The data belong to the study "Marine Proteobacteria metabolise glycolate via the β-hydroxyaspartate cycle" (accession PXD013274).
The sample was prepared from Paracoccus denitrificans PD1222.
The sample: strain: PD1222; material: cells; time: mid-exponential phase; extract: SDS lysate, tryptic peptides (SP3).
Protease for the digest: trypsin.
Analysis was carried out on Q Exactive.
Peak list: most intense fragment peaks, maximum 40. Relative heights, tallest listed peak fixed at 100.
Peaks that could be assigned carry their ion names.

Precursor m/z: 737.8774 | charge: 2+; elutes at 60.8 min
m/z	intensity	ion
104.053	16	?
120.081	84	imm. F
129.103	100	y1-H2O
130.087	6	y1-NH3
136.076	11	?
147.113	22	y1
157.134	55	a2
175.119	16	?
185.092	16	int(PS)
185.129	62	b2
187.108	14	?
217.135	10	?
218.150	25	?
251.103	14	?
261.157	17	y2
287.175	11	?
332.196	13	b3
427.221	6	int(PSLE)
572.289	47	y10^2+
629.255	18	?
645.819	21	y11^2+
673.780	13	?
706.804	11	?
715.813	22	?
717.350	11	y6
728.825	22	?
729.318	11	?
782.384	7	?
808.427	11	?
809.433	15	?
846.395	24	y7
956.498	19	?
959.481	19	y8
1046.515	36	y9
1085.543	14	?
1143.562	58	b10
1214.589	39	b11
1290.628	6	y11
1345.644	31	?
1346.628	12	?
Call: AIFPSLEQQEANK
Probability: 99%
Modified residues: none; Protein match: Extracellular solute-binding protein, family 1 (Pden_0829, A1B097); Protein positions: 339-351; Neutral mass: 1473.740 Da